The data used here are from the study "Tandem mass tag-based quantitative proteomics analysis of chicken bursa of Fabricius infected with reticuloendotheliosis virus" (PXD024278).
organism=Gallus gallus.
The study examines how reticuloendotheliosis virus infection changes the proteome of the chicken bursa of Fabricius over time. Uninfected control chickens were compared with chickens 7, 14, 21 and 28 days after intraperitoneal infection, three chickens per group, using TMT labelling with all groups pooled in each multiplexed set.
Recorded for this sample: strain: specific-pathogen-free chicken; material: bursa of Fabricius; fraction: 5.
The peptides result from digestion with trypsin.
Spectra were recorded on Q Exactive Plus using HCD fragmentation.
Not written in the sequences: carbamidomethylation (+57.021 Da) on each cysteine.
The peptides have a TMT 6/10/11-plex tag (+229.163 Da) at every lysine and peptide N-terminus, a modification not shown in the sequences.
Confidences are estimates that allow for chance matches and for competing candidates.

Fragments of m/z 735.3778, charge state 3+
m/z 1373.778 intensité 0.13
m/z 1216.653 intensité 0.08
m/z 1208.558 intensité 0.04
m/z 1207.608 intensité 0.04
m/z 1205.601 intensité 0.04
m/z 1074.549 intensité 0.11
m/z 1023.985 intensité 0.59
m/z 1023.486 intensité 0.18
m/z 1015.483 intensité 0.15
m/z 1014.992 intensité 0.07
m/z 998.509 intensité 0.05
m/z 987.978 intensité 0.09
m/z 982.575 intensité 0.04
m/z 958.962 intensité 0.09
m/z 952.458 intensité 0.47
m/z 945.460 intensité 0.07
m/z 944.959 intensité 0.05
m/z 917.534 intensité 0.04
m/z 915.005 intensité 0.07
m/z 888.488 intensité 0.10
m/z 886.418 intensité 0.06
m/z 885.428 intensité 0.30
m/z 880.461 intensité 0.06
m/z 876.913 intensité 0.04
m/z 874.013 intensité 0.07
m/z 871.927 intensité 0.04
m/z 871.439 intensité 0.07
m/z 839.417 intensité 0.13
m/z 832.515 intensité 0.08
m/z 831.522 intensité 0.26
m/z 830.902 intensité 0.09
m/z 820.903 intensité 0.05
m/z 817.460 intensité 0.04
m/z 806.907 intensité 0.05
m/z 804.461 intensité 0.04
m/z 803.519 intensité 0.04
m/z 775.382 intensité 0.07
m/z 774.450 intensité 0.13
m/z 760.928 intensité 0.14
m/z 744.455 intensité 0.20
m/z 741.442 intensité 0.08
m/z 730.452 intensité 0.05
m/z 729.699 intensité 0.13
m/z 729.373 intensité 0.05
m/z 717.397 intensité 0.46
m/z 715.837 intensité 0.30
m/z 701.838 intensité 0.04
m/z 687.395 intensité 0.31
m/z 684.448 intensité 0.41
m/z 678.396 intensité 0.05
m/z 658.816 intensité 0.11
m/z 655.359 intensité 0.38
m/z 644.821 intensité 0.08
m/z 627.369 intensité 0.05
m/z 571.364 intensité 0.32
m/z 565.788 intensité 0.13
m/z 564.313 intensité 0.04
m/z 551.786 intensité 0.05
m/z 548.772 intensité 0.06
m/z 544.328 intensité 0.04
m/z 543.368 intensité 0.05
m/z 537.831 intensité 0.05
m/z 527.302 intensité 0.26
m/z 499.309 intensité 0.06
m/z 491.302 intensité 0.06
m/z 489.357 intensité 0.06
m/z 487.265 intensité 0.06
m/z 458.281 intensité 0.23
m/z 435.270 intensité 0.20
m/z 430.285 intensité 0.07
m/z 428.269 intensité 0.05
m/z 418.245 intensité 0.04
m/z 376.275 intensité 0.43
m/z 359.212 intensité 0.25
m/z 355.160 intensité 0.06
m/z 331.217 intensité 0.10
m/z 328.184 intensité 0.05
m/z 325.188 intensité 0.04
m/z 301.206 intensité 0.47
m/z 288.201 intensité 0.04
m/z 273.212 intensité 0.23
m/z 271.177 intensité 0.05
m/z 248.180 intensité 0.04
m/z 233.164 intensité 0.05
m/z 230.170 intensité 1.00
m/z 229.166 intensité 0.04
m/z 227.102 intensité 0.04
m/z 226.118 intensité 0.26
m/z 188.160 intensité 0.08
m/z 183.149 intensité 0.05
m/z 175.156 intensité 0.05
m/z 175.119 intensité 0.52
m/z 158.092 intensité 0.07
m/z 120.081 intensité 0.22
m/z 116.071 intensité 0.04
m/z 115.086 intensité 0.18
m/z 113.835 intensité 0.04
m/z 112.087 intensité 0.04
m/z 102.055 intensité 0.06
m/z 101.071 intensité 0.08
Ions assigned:
- y1, 175.12
- y2, 288.20
- y3, 435.27
- y4, 564.31
- y6, 774.45
- y7, 888.49
- y9, 1074.55
- y13^2, 775.38
- y14^2, 839.42
- y16^2, 952.46
- b1, 301.21
- b3, 527.30
- b4, 655.36
- b6, 880.46
- y1-NH3, 158.09
- y2-NH3, 271.18
- y3-NH3, 418.25
- y10-NH3, 1208.56
- y14-NH3^2, 830.90
- a1, 273.21
- a3, 499.31
- p-H2O^3, 729.37
- p-NH3^3, 729.70
- int PQV, 325.19
- int PEQ, 355.16
- Imm-Q, 101.07
- Imm-E, 102.06
- Imm-R-NH3, 112.09
- Imm-F, 120.08
- whole tag, 230.17
Best candidate: APEQPQVEGENPLEFLR, carrying a sodium ion in place of a proton (+21.982 Da) at an undetermined site
Confidence: 90%
Protein match: UV excision repair protein RAD23 (RAD23A, A0A8V0XK64)
Residues: 219-235
Neutral mass: 2203.112 Da